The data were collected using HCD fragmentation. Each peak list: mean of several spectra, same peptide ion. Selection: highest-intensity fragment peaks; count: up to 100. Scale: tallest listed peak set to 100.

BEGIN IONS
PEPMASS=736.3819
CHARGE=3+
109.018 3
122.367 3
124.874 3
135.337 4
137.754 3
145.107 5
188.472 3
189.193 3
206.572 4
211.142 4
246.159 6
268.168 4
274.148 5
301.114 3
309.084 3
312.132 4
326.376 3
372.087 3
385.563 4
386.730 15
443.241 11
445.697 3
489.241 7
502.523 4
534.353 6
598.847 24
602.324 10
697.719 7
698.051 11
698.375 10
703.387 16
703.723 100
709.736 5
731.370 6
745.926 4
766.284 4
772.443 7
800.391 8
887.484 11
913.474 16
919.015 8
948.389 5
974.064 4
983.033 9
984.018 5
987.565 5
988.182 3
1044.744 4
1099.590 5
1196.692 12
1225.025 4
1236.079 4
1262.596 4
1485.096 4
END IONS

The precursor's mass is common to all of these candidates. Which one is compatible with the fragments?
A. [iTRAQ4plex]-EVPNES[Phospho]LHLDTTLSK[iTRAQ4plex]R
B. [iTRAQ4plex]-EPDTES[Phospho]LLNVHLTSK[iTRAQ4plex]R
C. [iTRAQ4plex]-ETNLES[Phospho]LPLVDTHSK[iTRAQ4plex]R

C
Matched fragment ions of the b and y series: 2 for A, 2 for B and 11 for C.

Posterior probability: 99%
What each peak is: 145.107 cleaved tag; 211.142 int(LP); 246.159 a1; 274.148 b1; 386.730 y5++; 489.241 b3; 534.353 y3; 598.847 y9++; 602.324 b4; 703.723 precursor-H3PO4+++; 731.370 b5; 772.443 y5; 800.391 b6-H3PO4; 887.484 y6; 913.474 b7-H3PO4; 1099.590 y8; 1196.692 y9